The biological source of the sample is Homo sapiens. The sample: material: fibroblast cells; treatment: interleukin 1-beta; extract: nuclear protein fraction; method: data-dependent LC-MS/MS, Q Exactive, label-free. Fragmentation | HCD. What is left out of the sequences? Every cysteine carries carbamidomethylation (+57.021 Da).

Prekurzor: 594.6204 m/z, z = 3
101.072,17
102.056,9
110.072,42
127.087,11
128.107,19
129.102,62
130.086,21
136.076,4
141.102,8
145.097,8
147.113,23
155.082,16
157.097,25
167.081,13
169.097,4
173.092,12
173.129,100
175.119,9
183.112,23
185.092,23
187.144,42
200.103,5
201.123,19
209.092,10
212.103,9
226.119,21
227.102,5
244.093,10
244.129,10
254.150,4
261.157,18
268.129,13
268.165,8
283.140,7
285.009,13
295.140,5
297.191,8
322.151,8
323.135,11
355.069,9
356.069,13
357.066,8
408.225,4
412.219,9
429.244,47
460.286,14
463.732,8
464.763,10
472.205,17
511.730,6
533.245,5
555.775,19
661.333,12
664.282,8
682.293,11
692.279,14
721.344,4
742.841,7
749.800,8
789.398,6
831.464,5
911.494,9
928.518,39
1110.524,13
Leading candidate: SLPSTADPSHQTMPANK
P(correct): 99%
Molecular formula: C74H120N22O27S; Explained intensity: 50%; Source protein: SPATS2-like protein (SPATS2L, Q9NUQ6); Residues: 410-426; Protein's organism: Homo sapiens; Observed mass: 1780.839 Da
Peak identities:
m/z 173.129: a2+
m/z 129.102: y1-H2O+
m/z 429.244: y4+
m/z 110.072: imm H
m/z 147.113: y1+
m/z 183.112: b2-H2O+
m/z 130.086: y1-NH3+
m/z 201.123: b2+
m/z 555.775: y10++
m/z 261.157: y2+
m/z 101.072: imm Q
m/z 472.205: int PSTAD
m/z 1110.524: y10+
m/z 661.333: y6+
m/z 244.129: y2-NH3+
m/z 412.219: y4-NH3+
m/z 463.732: y8++
m/z 322.151: int PSH
m/z 283.140: int PAN
m/z 742.841: y14++
m/z 789.398: y7+